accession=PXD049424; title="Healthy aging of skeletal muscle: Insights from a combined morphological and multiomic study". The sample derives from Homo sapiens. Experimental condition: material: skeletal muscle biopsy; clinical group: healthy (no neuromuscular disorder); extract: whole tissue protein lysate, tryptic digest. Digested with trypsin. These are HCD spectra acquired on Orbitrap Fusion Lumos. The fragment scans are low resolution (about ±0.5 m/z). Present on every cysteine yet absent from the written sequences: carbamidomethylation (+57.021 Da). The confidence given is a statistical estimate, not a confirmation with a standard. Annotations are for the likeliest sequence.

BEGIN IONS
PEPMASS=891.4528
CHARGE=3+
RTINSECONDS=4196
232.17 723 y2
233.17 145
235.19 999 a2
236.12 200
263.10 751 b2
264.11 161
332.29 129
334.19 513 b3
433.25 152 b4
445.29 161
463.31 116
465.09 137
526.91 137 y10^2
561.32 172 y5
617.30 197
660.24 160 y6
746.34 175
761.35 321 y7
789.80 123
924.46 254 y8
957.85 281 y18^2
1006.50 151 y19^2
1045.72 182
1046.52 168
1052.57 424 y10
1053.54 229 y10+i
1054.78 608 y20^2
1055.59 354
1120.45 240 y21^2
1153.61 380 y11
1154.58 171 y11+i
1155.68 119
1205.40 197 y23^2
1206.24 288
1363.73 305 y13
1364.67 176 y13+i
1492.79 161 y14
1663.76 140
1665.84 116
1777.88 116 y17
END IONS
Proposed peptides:
- YVAVMPPHIGDQ[+0.9840]PLTGAYTVTLDGR (0.85)
Modified residues: deamidation on Q12; Mass error: +1.9 ppm; Share of listed intensity explained: 72%; Bond coverage: 16 of 24; Source protein: Flavin reductase (NADPH) (BLVRB, P30043); Residues: 146-170; Organism: Homo sapiens; Observed mass: 2671.337 Da; Order not shown by the fragments: Y1-V2, I9-D11, P13-L14, G16-A17, T21-D23, G24-R25